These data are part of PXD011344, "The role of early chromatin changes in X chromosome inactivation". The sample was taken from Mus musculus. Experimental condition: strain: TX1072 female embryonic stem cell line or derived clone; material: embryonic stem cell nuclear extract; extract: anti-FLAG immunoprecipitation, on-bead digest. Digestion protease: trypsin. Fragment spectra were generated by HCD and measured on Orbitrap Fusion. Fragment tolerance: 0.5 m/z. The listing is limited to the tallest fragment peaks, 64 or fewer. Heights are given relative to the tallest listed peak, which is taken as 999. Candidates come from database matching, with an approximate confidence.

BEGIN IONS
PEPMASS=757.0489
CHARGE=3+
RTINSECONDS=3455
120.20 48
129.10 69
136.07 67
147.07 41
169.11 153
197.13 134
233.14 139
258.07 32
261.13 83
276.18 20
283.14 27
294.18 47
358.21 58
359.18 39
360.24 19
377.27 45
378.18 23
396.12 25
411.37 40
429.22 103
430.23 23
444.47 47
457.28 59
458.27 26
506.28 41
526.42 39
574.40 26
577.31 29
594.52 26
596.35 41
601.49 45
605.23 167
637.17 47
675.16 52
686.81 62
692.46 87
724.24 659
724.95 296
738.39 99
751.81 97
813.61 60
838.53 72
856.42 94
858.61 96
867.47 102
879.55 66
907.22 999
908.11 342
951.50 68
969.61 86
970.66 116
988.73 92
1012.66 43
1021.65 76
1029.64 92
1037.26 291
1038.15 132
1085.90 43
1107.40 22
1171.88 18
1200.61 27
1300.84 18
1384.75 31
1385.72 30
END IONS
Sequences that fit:
1) VPPYPPSFPSPSEPMRNLEK | almost certain
Formula: C104H157N25O30S
Precursor mass error: -0.0 ppm
Share of listed intensity explained: 55%
Bonds covered: 10 of 19
Source protein: Junctional cadherin 5-associated protein (Jcad, Q5DTX6)
Position in protein: 256-275
Neutral mass: 2268.125 Da
Residues the ladder does not order: P6-S7, P9-S10, P11-E13, P14-E19
Annotation: 120.20 -> Imm-F, 129.10 -> y1-18, 136.07 -> Imm-Y, 147.07 -> y1, 169.11 -> a2, 197.13 -> b2, 258.07 -> y2-18, 294.18 -> b3, 429.22 -> a4, 444.47 -> y7(2+), 457.28 -> b4, 605.23 -> y16(3+), 724.24 -> y19(3+), 738.39 -> b7, 858.61 -> y15(2+), 867.47 -> b8-18, 907.22 -> y16(2+), 988.73 -> y17(2+) or b18-18(2+), 1037.26 -> y18(2+), 1200.61 -> y10, 1384.75 -> y12, 1385.72 -> y12 isotope